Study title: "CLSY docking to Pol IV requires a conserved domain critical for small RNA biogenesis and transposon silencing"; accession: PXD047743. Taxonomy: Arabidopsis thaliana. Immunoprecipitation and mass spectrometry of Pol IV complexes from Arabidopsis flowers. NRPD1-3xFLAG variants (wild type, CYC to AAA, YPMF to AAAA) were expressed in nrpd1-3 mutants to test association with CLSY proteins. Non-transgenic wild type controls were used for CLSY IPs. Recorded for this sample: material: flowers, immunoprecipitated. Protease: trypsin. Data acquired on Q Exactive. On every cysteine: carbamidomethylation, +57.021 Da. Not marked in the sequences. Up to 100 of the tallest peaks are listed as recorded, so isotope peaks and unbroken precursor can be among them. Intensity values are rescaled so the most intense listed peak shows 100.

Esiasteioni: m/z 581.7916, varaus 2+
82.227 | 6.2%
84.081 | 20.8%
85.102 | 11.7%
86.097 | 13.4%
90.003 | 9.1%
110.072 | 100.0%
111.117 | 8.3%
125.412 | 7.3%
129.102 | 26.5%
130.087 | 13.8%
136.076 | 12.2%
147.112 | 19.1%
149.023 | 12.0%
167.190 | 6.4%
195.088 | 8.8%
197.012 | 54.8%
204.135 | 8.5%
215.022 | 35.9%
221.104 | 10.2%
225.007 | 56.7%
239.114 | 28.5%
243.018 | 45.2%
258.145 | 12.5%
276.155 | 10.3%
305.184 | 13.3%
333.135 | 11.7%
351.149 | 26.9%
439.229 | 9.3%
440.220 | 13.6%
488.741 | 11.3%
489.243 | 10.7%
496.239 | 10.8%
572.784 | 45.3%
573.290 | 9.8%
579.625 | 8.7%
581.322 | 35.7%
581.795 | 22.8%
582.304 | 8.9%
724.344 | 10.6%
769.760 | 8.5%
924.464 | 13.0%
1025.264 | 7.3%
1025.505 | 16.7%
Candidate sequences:
* HTTVVEGYEK | near certain, 99%
Modified residues: none
Chemical formula: C51H79N13O18
Mass error: +1.8 ppm
Backbone bonds with an ion: 6 of 9
Precursor neutral mass: 1161.569 Da
Labelled peaks:
147.112,y1
276.155,y2
496.239,y4
724.344,y6
924.464,y8
1025.505,y9
239.114,b2
439.229,b4
129.102,y1-H2O
130.087,y1-NH3
258.145,y2-H2O
221.104,b2-H2O
572.784,precursor-H2O++
84.081,imm(K-NH3)
110.072,imm(H)
136.076,imm(Y)
573.290,precursor-H2O++ isotope